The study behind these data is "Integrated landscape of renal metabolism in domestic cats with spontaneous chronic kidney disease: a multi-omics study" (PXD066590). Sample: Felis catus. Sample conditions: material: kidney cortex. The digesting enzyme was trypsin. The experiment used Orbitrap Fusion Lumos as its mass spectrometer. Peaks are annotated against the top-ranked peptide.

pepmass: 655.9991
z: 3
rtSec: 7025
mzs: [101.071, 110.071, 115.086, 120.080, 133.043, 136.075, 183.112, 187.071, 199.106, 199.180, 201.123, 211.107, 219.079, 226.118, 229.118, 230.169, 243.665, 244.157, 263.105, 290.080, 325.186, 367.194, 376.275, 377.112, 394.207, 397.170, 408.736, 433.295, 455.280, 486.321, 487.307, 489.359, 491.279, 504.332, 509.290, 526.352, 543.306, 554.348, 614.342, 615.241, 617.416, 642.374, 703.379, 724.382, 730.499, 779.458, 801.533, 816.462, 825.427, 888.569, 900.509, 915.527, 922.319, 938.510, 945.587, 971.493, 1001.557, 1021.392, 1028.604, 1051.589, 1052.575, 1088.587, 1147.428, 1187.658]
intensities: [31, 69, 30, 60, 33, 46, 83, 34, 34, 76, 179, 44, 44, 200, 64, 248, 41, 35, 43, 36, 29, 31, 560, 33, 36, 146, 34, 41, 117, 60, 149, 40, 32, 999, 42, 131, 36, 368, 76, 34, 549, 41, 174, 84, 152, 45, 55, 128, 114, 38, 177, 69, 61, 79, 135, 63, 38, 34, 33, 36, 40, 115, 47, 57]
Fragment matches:
* 101.071 = immonium Q
* 133.043 = immonium C(cam)
* 187.071 = int(AD)
* 201.123 = a2+
* 211.107 = b2-H2O+
* 219.079 = int(MS)
* 229.118 = b2+
* 230.169 = cleaved tag
* 244.157 = y2-NH3++
* 290.080 = int(EC(cam))
* 376.275 = y1+
* 377.112 = int(SEC(cam))
* 397.170 = b4-H2O+
* 486.321 = y2-H2O+
* 487.307 = y2-NH3+
* 504.332 = y2+
* 615.241 = b6-H2O+
* 617.416 = y3+
* 730.499 = y4+
* 801.533 = y5+
* 888.569 = y6+
* 922.319 = b8+
* 945.587 = y7+
* 1021.392 = b9+
* 1147.428 = b11-H2O+
* 1187.658 = y9-NH3+
Matches: {"EVADMSEC(cam)VGSALIQK(tmt)": "99%"}
Elemental formula: C79[13C]4H141N20[15N]O29S2
Precursor mass error: +0.2 ppm
Share of listed intensity explained: 57%
Backbone bonds with an ion: 9 of 15
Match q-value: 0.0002
Source protein: Long-chain-fatty-acid--CoA ligase (ACSL1, A0ABI7X0R7)
Location: 125-140
Protein's organism: Felis catus
Observed mass: 1964.975 Da
Residues the ladder does not order: E1-V2, A3-C8